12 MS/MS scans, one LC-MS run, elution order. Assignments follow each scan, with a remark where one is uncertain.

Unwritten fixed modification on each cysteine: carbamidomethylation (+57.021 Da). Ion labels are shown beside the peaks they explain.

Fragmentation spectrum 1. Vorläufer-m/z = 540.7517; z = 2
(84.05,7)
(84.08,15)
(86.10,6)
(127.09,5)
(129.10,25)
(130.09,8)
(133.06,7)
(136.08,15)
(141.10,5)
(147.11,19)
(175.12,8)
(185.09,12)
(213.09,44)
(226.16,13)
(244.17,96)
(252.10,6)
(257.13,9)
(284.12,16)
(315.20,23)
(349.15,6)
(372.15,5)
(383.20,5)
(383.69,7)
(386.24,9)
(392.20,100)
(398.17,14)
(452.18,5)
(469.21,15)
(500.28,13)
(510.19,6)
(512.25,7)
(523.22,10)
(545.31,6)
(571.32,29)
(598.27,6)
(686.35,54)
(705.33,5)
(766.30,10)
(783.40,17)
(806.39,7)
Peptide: unidentified
Neutral mass: 1079.489 Da

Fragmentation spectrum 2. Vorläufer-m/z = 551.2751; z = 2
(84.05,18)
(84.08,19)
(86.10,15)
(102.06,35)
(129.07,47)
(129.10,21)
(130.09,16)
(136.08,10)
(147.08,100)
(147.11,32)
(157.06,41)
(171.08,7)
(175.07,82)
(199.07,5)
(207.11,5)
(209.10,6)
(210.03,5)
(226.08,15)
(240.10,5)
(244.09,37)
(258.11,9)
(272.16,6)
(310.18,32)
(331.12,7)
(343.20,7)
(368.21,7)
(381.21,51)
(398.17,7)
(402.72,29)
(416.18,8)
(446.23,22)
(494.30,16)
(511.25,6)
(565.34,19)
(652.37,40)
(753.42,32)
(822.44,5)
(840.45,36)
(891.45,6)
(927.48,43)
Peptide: unknown
Neutral mass: 1100.536 Da

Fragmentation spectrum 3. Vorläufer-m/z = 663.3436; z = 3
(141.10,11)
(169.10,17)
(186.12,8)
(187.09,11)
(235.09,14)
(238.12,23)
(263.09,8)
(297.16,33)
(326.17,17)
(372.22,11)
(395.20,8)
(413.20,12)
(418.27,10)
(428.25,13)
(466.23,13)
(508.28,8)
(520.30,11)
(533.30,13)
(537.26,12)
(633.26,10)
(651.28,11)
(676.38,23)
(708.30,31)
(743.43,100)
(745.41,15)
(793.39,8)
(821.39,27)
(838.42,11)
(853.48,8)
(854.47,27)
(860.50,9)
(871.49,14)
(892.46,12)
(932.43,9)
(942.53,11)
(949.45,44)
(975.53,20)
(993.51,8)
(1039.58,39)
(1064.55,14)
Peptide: no reliable match
Neutral mass: 1987.009 Da

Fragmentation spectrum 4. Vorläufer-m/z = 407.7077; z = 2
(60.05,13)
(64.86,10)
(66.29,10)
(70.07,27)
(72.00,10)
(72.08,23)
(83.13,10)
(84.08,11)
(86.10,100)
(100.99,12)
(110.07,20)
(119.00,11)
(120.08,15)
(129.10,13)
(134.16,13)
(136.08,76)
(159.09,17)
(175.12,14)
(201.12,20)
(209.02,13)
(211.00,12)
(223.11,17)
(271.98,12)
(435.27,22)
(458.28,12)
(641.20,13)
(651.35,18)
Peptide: unidentified
Neutral mass: 813.401 Da

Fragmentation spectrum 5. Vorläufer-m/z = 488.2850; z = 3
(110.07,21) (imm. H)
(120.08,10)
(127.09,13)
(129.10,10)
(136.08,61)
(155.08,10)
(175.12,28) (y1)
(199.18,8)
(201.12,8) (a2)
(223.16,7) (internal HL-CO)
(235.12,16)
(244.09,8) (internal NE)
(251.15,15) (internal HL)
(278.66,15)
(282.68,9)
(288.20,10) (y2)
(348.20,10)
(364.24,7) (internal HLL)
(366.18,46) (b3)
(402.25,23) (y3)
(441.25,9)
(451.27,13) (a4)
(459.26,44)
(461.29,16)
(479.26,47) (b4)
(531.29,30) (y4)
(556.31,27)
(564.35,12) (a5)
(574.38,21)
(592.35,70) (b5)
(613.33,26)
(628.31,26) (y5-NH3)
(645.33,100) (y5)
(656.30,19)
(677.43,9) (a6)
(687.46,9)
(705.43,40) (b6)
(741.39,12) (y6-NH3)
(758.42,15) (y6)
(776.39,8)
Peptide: LDHLLLINENLR 0.99
Modifications: none
Precursor error: +1.9 ppm
Backbone bonds with an ion: 9 of 11
Neutral mass: 1461.833 Da

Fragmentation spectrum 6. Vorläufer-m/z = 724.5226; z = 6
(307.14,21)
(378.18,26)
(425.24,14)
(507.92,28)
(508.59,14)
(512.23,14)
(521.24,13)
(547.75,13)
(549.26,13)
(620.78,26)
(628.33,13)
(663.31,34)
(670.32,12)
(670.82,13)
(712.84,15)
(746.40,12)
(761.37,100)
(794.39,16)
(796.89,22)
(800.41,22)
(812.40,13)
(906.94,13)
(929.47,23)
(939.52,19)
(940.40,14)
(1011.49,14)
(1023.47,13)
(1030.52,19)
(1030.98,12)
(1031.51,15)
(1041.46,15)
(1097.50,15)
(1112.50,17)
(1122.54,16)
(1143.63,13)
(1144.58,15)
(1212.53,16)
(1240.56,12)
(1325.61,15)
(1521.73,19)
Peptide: no confident match
Neutral mass: 4341.092 Da

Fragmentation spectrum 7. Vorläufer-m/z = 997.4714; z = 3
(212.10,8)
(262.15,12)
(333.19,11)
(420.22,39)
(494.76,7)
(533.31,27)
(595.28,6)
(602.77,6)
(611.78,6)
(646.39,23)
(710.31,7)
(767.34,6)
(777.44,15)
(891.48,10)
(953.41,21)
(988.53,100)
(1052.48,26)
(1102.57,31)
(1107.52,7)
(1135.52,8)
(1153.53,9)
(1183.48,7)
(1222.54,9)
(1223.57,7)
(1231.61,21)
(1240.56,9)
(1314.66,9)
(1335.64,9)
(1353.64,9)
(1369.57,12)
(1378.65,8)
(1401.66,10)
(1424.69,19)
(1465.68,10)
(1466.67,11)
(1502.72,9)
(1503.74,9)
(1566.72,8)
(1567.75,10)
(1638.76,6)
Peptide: unidentified
Neutral mass: 2989.392 Da

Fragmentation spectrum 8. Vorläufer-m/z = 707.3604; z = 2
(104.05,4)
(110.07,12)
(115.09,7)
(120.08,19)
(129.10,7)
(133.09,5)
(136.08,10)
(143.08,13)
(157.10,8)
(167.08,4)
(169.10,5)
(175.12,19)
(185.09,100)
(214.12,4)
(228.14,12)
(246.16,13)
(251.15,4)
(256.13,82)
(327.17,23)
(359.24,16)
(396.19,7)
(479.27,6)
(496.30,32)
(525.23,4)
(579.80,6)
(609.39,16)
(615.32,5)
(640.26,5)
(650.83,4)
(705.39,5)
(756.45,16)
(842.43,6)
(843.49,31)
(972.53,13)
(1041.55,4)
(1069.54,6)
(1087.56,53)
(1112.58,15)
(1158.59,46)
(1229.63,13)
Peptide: not identified
Neutral mass: 1412.706 Da

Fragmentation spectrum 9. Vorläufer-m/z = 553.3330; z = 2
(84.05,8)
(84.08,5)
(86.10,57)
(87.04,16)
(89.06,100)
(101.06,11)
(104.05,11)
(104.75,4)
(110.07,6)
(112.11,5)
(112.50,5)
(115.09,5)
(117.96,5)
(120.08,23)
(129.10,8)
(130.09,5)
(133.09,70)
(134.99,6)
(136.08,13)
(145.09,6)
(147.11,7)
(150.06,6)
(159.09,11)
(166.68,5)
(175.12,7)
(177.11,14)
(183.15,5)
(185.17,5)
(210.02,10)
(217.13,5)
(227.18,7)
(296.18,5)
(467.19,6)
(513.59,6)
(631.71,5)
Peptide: none found
Neutral mass: 1104.651 Da

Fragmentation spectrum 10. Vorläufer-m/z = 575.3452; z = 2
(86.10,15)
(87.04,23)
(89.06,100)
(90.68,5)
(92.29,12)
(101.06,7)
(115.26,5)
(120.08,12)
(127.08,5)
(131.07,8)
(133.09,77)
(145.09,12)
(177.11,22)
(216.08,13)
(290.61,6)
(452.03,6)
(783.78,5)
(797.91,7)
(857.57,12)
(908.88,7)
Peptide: unknown
Neutral mass: 1148.676 Da

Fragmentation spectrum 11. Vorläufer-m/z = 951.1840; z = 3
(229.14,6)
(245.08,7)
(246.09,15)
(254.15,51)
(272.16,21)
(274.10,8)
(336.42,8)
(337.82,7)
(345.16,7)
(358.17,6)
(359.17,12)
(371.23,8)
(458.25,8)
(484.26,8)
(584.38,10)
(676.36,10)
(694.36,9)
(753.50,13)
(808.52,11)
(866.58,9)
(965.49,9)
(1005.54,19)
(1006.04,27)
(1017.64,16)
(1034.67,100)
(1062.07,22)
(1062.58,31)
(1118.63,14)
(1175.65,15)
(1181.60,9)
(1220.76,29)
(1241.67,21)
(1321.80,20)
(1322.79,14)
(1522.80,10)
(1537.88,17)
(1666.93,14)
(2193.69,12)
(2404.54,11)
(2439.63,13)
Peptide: not identified
Neutral mass: 2850.530 Da

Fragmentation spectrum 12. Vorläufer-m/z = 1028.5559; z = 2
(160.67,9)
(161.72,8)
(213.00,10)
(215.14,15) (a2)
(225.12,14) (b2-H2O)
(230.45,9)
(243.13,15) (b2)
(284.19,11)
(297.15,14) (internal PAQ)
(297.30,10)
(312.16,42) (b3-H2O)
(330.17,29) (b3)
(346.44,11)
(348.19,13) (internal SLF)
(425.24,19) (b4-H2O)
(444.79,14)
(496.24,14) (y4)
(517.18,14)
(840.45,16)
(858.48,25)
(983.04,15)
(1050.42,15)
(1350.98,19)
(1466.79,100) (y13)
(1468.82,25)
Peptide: EISLFPAQFSTLLLAYDK 0.60
Neutral mass: 2055.097 Da

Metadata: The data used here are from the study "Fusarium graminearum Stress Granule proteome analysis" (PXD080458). The sample was prepared from Fusarium graminearum. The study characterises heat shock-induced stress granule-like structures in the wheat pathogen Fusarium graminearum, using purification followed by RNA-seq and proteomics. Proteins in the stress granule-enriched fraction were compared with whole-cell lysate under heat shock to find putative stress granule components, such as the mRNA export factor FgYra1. Digest: trypsin. Run on Q Exactive.